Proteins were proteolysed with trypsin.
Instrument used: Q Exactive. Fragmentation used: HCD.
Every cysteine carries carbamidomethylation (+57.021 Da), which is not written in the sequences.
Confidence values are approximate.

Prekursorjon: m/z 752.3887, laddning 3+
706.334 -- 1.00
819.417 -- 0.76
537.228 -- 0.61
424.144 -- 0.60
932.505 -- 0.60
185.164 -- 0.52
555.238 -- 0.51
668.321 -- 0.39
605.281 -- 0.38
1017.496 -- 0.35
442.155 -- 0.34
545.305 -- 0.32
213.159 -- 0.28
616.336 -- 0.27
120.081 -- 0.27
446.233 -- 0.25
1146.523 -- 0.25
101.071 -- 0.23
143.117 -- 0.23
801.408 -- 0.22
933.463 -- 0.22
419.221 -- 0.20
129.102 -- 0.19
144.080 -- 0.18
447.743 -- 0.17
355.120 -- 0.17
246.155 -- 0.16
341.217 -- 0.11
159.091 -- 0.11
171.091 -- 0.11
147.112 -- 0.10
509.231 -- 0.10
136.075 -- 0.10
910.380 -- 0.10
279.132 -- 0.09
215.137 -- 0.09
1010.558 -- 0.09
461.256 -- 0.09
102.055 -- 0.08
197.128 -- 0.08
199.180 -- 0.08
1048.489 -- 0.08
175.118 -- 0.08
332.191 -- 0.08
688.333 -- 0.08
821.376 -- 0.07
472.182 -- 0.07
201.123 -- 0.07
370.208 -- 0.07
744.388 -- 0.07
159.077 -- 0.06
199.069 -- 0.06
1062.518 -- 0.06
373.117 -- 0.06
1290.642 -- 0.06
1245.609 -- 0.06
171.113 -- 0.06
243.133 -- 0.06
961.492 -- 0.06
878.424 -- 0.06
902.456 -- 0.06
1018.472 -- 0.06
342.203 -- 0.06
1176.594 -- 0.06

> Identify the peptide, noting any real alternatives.
LVQLQAQSAAVES(fo)TGQAVAEAR (very likely); else LVQLQAQSAAVEST(fo)GQAVAEAR (long shot)
Localization is not certain.

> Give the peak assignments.
* 175.118 = y1
* 246.155 = y2
* 446.233 = y4
* 545.305 = y5
* 616.336 = y6
* 744.388 = y7
* 801.408 = y8
* 902.456 = y9
* 1017.496 = y10
* 1146.523 = y11
* 1245.609 = y12
* 213.159 = b2
* 341.217 = b3
* 1010.558 = b10
* 1062.518 = y21-H2O 2+
* 185.164 = a2
* 370.208 = internal QLQ
* 101.071 = Q immonium
* 102.055 = E immonium

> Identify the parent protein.
Major vault protein beta (mvpB, P54659, Dictyostelium discoideum), residues 692 to 713.

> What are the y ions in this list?
y1, y2, y4, y5, y6, y7, y8, y9, y10, y11 and y12.

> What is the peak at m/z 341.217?
Ion b3 is the peak at m/z 341.217: the first 3 residues (LVQ), charge 1+.

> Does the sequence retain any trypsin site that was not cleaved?
Zero.